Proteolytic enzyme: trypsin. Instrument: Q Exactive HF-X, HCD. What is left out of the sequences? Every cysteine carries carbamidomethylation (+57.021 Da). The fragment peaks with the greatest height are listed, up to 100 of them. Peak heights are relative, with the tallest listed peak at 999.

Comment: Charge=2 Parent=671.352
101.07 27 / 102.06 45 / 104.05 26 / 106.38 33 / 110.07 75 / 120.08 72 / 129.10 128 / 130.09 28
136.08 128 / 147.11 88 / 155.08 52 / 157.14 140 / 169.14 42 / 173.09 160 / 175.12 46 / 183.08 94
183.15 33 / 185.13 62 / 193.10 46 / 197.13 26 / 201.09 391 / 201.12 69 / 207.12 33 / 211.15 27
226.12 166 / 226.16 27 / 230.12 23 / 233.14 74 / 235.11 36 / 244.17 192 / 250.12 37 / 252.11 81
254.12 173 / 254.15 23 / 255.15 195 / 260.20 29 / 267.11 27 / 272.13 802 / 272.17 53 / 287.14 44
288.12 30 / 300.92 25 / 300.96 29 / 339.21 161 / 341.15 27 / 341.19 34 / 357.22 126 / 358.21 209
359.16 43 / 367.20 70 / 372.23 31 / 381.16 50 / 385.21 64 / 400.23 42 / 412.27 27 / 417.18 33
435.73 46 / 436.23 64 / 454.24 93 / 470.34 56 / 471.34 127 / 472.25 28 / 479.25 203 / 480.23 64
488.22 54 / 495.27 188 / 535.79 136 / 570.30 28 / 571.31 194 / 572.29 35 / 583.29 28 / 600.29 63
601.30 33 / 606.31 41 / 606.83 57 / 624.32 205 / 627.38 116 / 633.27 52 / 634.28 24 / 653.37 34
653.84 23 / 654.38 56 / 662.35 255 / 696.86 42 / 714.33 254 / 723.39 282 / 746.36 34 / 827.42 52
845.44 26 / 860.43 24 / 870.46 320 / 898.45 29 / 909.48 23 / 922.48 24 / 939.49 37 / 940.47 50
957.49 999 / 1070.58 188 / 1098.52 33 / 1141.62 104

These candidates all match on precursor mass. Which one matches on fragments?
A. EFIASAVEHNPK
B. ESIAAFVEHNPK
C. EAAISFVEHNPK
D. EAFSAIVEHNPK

C = EAAISFVEHNPK. Matching the b and y ions to the spectrum gives 8 for A, 11 for B, 19 for C and 11 for D.

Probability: 0.99
Peak assignments: 102.06: a1, 110.07: Imm-H, 120.08: Imm-F, 129.10: y1-H2O, 130.09: y1-NH3, 147.11: y1, 157.14: int AI-CO, 173.09: a2, 183.08: b2-H2O, 185.13: int AI, 201.09: b2, 207.12: int SF-CO, 226.16: y2-H2O, 235.11: int SF, 244.17: y2, 252.11: int HN, 254.12: b3-H2O, 267.11: int EH, 272.13: b3, 272.17: int AIS, 341.19: y3-NH3, 357.22: a4, 358.21: y3, 367.20: b4-H2O, 381.16: int EHN, 385.21: b4, 435.73: y7(2+), 454.24: b5-H2O, 472.25: b5, 479.25: y8(2+), 480.23: int VEHN, 495.27: y4, 535.79: y9(2+), 571.31: y10(2+), 601.30: b6-H2O, 606.31: y5-H2O, 606.83: y11(2+), 624.32: y5, 662.35: precursor-H2O(2+), 723.39: y6, 870.46: y7, 939.49: y8-H2O, 940.47: y8-NH3, 957.49: y8, 1070.58: y9, 1141.62: y10